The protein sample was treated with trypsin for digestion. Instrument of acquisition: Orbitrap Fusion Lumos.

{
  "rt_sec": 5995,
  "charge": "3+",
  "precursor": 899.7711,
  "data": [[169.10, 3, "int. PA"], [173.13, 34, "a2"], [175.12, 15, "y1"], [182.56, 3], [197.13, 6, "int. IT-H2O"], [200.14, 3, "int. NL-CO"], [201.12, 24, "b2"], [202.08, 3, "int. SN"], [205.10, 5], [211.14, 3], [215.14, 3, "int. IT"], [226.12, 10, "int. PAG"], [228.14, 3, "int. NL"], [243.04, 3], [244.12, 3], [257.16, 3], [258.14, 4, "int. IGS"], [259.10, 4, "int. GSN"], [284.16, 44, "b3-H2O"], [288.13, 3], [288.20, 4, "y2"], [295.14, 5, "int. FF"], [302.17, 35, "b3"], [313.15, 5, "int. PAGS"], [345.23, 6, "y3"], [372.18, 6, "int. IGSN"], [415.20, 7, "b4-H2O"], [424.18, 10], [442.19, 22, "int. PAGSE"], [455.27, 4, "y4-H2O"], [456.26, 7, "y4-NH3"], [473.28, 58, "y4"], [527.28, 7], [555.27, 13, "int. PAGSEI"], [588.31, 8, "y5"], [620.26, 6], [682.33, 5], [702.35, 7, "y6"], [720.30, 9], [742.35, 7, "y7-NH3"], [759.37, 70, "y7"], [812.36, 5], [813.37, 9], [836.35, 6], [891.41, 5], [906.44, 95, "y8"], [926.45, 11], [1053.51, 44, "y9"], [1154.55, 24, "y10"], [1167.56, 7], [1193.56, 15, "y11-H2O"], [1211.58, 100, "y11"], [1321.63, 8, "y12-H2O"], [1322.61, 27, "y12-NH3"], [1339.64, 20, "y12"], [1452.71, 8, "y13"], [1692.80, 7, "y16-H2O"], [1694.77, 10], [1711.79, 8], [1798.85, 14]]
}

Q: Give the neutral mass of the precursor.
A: The expression (m/z − 1.00728) × 3 evaluates to 2696.291 Da.

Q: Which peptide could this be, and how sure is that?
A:
1. SITMPAGSEIGSNLQGTFFGNDQGIR 99%